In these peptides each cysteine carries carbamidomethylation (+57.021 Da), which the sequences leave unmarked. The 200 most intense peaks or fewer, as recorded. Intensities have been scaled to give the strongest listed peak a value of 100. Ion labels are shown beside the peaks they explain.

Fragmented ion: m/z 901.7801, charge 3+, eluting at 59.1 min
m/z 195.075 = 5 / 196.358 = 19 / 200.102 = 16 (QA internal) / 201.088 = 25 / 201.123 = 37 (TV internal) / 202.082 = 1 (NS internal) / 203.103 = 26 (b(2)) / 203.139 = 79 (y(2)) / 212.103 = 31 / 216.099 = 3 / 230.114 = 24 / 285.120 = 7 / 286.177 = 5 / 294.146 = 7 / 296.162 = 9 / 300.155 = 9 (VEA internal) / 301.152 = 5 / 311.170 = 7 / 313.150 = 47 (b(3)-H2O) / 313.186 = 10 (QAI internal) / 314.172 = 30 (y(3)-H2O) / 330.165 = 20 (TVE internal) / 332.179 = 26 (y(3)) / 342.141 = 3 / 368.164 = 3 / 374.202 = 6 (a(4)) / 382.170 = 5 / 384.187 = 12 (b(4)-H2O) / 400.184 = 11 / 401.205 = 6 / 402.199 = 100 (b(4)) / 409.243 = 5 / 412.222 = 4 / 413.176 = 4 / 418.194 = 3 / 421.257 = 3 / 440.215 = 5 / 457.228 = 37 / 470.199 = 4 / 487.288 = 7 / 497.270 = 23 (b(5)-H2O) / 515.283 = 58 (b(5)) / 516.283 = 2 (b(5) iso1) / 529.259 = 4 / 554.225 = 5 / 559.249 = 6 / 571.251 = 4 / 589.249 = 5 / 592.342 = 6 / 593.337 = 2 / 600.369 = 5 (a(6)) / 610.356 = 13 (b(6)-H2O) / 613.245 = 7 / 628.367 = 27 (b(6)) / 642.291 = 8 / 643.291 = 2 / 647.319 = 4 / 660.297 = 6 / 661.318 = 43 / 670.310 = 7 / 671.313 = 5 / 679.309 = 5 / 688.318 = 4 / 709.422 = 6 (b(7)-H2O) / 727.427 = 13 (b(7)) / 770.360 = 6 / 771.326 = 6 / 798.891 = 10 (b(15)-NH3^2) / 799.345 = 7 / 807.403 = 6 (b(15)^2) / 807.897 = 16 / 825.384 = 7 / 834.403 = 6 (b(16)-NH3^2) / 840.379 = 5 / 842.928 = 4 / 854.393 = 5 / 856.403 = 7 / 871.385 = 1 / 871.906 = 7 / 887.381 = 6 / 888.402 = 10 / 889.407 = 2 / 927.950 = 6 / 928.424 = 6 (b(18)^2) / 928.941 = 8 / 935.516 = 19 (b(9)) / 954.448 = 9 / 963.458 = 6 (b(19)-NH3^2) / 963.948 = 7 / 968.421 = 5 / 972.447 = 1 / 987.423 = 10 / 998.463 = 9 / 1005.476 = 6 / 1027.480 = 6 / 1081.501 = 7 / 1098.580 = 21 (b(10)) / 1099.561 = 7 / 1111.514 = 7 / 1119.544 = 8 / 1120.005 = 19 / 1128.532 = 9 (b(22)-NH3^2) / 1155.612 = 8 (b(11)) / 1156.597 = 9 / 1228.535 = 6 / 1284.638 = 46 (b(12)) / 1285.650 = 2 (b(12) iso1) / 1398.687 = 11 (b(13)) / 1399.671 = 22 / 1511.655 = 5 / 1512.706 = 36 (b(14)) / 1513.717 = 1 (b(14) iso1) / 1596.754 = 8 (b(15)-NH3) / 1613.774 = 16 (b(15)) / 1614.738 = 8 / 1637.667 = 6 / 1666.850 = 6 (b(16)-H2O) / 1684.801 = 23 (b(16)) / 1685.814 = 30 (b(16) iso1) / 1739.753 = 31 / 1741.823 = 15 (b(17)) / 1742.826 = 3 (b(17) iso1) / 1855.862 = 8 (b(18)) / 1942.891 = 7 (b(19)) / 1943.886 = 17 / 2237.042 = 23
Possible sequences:
1. TTQAILVAHYGENNTAGNSTQTVEAL 99%
PTMs: none | Precursor mass error: +1.4 ppm | Bond coverage: 18 of 25 | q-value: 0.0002 | Protein: Profilin (SMACR_00958, A0A8S8ZRR2) | Protein positions: 99-124 | Protein's organism: Sordaria macrospora | Termini: one end was not made by the enzyme | Order not fixed by the main ion series: Q3-A4, A8-H9, T20-V23, A25-L26

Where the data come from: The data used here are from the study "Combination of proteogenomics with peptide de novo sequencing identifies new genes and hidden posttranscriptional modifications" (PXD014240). The sample is from Sordaria macrospora. Sample conditions: strain: R19027 (wild type); genotype: wild type; genome: PRJNA391581; material: mycelium; time: 7 days; medium: BMM liquid medium; method: trypsin digestion, pH 8. Protein cleavage by trypsin.